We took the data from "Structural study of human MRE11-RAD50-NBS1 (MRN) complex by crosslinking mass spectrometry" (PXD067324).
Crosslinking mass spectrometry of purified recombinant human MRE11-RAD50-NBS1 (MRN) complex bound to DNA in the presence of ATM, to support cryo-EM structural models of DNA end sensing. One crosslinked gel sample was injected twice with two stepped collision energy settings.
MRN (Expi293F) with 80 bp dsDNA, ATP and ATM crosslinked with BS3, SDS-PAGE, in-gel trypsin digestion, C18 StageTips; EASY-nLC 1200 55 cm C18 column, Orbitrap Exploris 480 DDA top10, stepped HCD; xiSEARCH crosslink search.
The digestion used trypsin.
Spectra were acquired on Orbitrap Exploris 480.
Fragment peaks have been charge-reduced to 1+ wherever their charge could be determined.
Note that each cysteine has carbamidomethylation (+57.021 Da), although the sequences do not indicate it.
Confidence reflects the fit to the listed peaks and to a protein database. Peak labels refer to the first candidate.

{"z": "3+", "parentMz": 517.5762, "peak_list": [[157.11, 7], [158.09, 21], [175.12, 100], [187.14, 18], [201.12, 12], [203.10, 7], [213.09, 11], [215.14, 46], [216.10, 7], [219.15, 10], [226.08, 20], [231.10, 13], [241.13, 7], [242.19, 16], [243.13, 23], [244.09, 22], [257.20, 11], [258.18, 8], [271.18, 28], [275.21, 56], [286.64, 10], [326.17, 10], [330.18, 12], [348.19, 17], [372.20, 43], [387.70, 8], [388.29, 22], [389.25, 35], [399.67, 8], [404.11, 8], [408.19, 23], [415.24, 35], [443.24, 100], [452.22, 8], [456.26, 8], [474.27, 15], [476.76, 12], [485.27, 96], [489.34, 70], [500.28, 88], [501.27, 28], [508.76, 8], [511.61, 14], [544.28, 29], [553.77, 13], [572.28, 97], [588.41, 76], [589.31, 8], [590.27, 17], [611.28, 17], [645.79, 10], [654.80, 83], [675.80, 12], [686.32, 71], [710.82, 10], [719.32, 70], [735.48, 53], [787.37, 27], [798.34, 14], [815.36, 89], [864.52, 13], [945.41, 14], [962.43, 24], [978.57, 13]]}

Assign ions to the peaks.
175.12: y1 +R, 589.31: y4 +ERE, 387.70: y6^2 +NA, 452.22: y7^2 +E, 508.76: y8^2 +L, 590.27: y9^2 +M[+31.9898], 654.80: y10^2 +E, 719.32: y11^2 +E, 243.13: b2 +IE, 157.11: y1-18, 158.09: y1-17, 443.24: y3-17, 572.28: y4-17, 286.64: y4-17^2, 645.79: y10-18^2, 215.14: a2

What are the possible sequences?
{"IEEM[+31.9898]LENAERER": "highly likely, 90%"}

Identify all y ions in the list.
y1, y4, y6, y7, y8, y9, y10 and y11.

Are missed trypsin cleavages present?
After R10; 1 in total.